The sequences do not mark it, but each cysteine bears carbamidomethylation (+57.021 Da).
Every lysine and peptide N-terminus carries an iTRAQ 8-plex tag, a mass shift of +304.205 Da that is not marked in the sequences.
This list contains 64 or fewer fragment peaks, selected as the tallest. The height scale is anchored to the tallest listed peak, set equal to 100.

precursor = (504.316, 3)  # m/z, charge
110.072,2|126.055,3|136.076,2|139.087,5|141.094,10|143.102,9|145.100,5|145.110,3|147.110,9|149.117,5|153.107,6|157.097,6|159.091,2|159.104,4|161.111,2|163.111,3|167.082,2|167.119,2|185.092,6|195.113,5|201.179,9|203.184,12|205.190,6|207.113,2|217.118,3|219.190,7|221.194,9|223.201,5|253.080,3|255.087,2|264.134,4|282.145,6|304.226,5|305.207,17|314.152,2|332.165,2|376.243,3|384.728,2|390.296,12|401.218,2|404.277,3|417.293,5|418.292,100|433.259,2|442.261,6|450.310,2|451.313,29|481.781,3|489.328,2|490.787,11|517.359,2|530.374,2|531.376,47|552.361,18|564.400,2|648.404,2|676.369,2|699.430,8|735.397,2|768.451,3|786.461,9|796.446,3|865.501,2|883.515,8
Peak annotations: 418.292 [b1] | 531.376 [b2] | 451.313 [y1] | 552.361 [y2] | 390.296 [a1] | 490.787 [y6++] | 786.461 [y4] | 883.515 [y5] | 699.430 [y3] | 442.261 [y5++] | 157.097 [internal-PS-CO] | 282.145 [internal-PPS] | 185.092 [internal-PS] | 195.113 [internal-PP] | 264.134 [internal-PPS-H2O] | 768.451 [y4-H2O] | 481.781 [y6-H2O++] | 865.501 [y5-H2O] | 167.082 [internal-PS-H2O] | 384.728 [y4-H2O++] | 433.259 [y5-H2O++] | 167.119 [internal-PP-CO]
Rank 1: LIPPSFTK (toss-up, 50%); else IIPPSFTK (toss-up, 50%)

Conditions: The sample material stems from Sus scrofa domesticus. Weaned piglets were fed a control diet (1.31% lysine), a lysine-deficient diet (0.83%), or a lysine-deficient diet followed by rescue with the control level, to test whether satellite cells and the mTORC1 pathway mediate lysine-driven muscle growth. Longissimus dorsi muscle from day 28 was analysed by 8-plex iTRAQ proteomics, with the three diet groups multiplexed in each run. Conditions of this sample: run type: fraction series; strain: Duroc x Landrace x Large White crossbred; material: longissimus dorsi skeletal muscle; multiplexed diets: control (1.31% lysine), lysine deficiency (0.83% lysine), lysine rescue, pooled reference; fraction: 10. Enzyme: trypsin. How were the spectra acquired? On Orbitrap Fusion, using HCD.